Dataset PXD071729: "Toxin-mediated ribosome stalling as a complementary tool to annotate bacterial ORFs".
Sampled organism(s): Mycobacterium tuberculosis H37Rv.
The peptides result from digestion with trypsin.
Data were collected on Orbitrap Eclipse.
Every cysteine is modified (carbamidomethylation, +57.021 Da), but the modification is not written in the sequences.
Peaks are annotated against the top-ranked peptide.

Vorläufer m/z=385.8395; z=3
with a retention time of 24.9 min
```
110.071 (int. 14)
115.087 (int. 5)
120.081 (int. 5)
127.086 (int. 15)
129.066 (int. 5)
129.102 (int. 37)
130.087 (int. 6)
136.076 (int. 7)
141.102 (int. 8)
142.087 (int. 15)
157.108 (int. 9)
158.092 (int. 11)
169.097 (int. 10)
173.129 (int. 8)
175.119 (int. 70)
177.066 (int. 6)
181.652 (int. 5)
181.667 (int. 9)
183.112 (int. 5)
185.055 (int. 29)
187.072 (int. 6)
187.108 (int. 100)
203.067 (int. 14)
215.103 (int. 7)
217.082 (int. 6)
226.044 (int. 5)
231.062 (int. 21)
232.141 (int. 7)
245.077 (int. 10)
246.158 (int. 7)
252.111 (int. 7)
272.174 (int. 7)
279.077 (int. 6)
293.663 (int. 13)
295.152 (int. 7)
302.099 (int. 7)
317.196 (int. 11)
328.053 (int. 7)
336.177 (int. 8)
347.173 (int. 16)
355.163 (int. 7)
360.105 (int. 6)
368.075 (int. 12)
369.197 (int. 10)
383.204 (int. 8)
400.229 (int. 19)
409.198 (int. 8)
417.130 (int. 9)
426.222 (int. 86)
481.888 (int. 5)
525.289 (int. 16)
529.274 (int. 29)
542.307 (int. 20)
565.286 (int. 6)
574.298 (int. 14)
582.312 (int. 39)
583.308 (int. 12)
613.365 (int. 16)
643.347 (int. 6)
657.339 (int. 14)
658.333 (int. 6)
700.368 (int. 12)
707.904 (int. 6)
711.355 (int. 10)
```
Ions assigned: {"H immonium": 110.071, "y(1)-18": 157.108, "y(1)-17": 158.092, "y(1)": 175.119, "EG internal": 187.072, "a(2)": 187.108, "DD-28 internal": 203.067, "b(2)": 215.103, "DE-28 internal": 217.082, "DD internal": 231.062, "DE internal": 245.077, "GGH internal": 252.111, "y(2)-17": 295.152, "DEG internal": 302.099, "y(7)-18^2": 347.173, "DDE internal": 360.105, "y(3)": 369.197, "y(4)-17": 409.198, "y(4)": 426.222, "y(5)": 525.289, "y(6)-17": 565.286, "y(6)": 582.312, "y(7)": 711.355}
Suggested sequence: DVDDEGVGGHR (confidence 0.99)
Monoisotopic mass: 1154.4952 Da
Backbone bonds with an ion: 7 of 10
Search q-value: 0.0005
Organism: Mycobacterium tuberculosis
Precursor neutral mass: 1154.497 Da
Order taken from the database: D1-V2, G9-H10